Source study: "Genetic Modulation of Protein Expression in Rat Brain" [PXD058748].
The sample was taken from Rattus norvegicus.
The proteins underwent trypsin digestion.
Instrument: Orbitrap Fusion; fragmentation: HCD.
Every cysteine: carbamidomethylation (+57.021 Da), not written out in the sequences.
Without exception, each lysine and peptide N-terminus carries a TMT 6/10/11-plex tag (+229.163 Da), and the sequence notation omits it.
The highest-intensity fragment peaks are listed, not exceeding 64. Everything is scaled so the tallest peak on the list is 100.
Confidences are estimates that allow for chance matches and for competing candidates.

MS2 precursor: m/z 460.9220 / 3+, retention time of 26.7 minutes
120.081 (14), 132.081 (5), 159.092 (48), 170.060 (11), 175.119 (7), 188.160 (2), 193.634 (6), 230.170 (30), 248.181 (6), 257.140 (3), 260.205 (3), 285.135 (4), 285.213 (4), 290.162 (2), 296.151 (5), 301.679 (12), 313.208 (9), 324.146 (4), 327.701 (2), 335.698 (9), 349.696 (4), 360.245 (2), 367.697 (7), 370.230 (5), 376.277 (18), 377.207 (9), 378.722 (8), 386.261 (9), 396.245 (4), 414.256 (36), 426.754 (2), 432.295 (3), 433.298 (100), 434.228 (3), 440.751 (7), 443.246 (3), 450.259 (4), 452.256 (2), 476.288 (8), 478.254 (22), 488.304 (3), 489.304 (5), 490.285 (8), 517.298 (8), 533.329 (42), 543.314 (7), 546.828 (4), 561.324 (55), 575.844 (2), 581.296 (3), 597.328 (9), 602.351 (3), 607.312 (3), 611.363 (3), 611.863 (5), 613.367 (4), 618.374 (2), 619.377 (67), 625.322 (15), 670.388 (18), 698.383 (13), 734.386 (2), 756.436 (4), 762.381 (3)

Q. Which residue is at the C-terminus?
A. K, lysine.

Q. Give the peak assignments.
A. 376.277 (y1 +K), 433.298 (y2 +G), 619.377 (y3 +W), 756.436 (y4 +H), 378.722 (y4²⁺), 452.256 (y5²⁺ +F), 377.207 (b1 +M(+15.99)), 478.254 (b2 +T), 625.322 (b3 +F), 762.381 (b4 +H), 602.351 (y3-NH3), 301.679 (y3-NH3²⁺), 414.256 (b2-CH4SO), 561.324 (b3-CH4SO), 607.312 (b3-H2O), 698.383 (b4-CH4SO), 450.259 (a2), 597.328 (a3), 734.386 (a4), 257.140 (internal FH-CO), 285.135 (internal FH), 296.151 (internal HW-CO), 324.146 (internal HW), 120.081 (Imm-F), 159.092 (Imm-W), 230.170 (whole tag)

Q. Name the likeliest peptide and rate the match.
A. M(+15.99)TFHWGK - near certain, 99%

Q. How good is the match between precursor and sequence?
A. The m/z should be 460.9215 in theory, so the error is +1.2 ppm.

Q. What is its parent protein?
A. Receptor-type tyrosine-protein phosphatase zeta (Ptprz1, Q62656), residues 126 to 132.